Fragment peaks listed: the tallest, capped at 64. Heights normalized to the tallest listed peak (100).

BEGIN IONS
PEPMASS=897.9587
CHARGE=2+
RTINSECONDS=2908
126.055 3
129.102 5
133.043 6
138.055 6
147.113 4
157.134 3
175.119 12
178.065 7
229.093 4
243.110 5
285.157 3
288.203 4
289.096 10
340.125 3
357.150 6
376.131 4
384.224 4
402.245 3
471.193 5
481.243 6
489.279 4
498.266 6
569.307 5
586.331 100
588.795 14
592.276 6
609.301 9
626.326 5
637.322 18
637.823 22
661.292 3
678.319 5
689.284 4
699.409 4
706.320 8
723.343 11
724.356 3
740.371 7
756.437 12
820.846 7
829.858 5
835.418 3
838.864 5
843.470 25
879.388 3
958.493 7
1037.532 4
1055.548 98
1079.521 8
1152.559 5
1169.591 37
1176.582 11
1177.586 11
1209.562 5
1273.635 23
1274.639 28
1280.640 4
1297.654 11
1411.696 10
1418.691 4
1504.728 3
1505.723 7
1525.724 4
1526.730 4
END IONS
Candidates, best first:
1. VGINNQNPDSGIPSNLR (almost certain)
Molecular formula: C74H123N25O27
Intensity explained: 63%
Organism: Dicentrarchus labrax
Observed mass: 1793.903 Da
Ion assignments:
y1: 175.119
y2: 288.203
y3: 402.245
y4: 489.279
y5: 586.331
y6: 699.409
y7: 756.437
y8: 843.470
y9: 958.493
y10: 1055.548
y11: 1169.591
y12: 1297.654
y13: 1411.696
y14: 1525.724
b4: 384.224
b5: 498.266
b6: 626.326
b7: 740.371
y5-NH3: 569.307
y10-H2O: 1037.532
y11-NH3: 1152.559
b5-NH3: 481.243
b6-NH3: 609.301
b7-NH3: 723.343
a2: 129.102
int(NN): 229.093
int(NQ): 243.110
int(GIN): 285.157
int(NNQ): 357.150
int(NNQN): 471.193
y14+i: 1526.730

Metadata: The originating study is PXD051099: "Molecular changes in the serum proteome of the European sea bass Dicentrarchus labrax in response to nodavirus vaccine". The sample originates from Dicentrarchus labrax. Sample conditions: material: blood serum. Digested with trypsin. What were the spectra measured on? Orbitrap Exploris 480.